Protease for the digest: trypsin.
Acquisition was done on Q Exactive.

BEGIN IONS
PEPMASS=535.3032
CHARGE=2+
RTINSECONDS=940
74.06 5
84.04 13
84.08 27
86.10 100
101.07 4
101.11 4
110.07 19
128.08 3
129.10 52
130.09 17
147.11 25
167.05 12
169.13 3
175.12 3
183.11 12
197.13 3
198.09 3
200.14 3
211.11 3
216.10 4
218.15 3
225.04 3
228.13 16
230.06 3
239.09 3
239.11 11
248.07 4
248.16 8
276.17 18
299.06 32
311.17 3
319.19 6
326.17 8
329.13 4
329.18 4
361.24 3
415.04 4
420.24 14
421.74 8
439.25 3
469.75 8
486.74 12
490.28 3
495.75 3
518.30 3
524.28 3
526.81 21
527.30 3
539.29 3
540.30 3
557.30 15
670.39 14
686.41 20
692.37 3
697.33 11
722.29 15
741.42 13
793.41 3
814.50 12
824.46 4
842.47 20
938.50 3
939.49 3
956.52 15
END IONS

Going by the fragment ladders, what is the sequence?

At charge 2+, a precursor m/z of 535.3032 gives a neutral mass of 1068.592 Da.

y ions, from the C-terminus, starting at water plus a proton (19.018):
y1 147.11: +128.09 = K
y2 218.15: +71.04 = A
y3 319.19: +101.04 = T
y4 420.24: +101.05 = T
y5 557.30: +137.06 = H
y6 670.39: +113.09 = L/I
y7 741.42: +71.03 = A
y8 842.47: +101.05 = T
y9 956.52: +114.05 = N
The last y ion falls 113.08 short of MH+, which corresponds to L/I

b-ion ladder, read starting at the N-terminus, from a single proton (1.007):
b2 228.13: +227.12 = possibly A + R, or L/I + N, or Q + V
b3 329.18: +101.05 = T

INTALHTTAK, calculated mass 1068.593 Da, is the peptide that was matched. The steps do not tell L from I, so the letters chosen there are not shown by the ladders.

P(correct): 99%
Marked peaks:
| m/z | ion |
|---|---|
| 74.06 | imm. T |
| 84.08 | imm. K-NH3 |
| 86.10 | imm. L/I |
| 101.11 | imm. K |
| 110.07 | imm. H |
| 129.10 | y1-H2O |
| 130.09 | y1-NH3 |
| 147.11 | y1 |
| 198.09 | int(NT-H2O) |
| 200.14 | a2 |
| 211.11 | b2-NH3 |
| 216.10 | int(NT) |
| 218.15 | y2 |
| 228.13 | b2 |
| 239.11 | int(HT) |
| 311.17 | b3-H2O |
| 319.19 | y3 |
| 329.18 | b3 |
| 420.24 | y4 |
| 421.74 | y8++ |
| 469.75 | y9-H2O++ |
| 539.29 | y5-H2O |
| 557.30 | y5 |
| 670.39 | y6 |
| 741.42 | y7 |
| 824.46 | y8-H2O |
| 842.47 | y8 |
| 938.50 | y9-H2O |
| 939.49 | y9-NH3 |
| 956.52 | y9 |